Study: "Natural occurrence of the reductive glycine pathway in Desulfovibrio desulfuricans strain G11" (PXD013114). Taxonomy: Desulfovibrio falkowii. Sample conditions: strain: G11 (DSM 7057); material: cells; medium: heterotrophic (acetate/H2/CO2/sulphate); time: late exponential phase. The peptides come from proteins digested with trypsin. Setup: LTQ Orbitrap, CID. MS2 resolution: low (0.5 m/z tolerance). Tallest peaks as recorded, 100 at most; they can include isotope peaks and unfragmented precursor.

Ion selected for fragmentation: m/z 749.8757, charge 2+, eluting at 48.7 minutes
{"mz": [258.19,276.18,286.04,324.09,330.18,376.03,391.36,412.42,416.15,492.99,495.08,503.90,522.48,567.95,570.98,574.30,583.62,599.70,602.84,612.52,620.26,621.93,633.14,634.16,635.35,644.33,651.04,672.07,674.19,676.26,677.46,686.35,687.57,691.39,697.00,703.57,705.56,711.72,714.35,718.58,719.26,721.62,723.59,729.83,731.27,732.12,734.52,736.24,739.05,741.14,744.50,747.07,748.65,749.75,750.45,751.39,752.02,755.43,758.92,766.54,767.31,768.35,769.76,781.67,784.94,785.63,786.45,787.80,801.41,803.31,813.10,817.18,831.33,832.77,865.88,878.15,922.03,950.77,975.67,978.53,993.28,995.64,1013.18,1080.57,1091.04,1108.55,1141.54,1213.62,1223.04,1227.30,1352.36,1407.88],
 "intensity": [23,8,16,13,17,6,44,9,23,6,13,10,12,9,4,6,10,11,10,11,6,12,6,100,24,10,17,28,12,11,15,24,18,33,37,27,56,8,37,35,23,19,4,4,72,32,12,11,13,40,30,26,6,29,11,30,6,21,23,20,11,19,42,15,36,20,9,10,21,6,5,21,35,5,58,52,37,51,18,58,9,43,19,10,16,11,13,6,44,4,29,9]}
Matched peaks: 276.18 [y2 +EK], 391.36 [y3 +D], 785.63 [y7], 1213.62 [y11], 672.07 [y12^2 +E], 721.62 [y13^2 +V], 286.04 [b3 +GVE], 714.35 [b7], 995.64 [b10 +PAI], 1108.55 [b11 +L], 258.19 [a3 or y2-H2O], 741.14 [parent-H2O^2], 786.45 [y7+i]
What it could be: {"GVEAENNPAILDEK": 0.99}
Molecular formula: C63H103N17O25 | Error: +3.8 ppm | Explained intensity: 16% | Protein match: Adenosylhomocysteinase (ahcY, A0ABQ0EBP6) | Residues: 148-161 | Organism: Desulfovibrio falkowii | Measured neutral mass: 1497.737 Da